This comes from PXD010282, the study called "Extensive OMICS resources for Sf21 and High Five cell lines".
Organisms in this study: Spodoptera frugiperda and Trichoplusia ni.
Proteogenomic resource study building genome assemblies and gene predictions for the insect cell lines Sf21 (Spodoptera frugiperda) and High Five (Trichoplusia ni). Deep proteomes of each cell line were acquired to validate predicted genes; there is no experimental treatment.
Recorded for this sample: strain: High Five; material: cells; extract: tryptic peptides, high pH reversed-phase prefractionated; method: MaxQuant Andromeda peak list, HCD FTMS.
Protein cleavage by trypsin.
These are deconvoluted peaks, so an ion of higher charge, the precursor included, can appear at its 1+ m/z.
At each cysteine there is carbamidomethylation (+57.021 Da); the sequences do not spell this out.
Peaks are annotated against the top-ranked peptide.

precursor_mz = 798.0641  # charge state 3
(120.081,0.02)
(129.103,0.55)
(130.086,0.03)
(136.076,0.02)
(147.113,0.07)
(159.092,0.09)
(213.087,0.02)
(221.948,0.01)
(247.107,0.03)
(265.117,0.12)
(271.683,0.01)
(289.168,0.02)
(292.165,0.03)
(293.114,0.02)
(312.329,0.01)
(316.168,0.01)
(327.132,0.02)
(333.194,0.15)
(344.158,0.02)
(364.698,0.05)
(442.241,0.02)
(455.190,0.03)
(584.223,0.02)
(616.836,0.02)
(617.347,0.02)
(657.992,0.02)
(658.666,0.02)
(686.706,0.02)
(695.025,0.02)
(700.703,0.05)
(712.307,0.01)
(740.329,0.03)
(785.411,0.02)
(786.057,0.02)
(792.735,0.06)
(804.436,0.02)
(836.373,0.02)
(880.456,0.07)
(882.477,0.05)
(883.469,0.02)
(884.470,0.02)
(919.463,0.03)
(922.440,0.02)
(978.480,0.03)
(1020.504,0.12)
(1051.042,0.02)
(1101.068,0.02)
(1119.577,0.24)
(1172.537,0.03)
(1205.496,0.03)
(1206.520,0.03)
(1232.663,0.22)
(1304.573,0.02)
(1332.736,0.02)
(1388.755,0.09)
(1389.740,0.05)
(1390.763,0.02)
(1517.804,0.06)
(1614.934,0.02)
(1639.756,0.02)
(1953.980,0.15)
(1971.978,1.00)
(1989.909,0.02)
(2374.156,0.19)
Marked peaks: 129.103 y1-H2O, 130.086 y1-NH3, 136.076 immonium Y, 147.113 y1, 159.092 immonium W, 213.087 int. PD, 265.117 a2, 292.165 int. YK, 293.114 b2, 316.168 y2-NH3, 327.132 int. PDN, 333.194 y2, 455.190 int. PDNQ, 616.836 y10++, 804.436 y6, 880.456 y15++, 919.463 y7, 1020.504 y8, 1119.577 y9, 1232.663 y10, 1388.755 y12, 1517.804 y13, 1953.980 y17-H2O, 1971.978 y17
Sequences that fit:
#1 EYKPDNQEGVIVTDRESVWK (confident)
Modifications: none
Calculated mass: 2391.1707 Da
Error: -0.1 ppm
Intensity explained: 73%
Protein: Probable cytosolic iron-sulfur protein assembly protein Ciao1 (LOC113504425, A0A7E5WPA0)
Protein's organism: Trichoplusia ni
Stretches of unproven order: E1-Y2, P4-D5, N6-Q7, G9-V10, R15-V18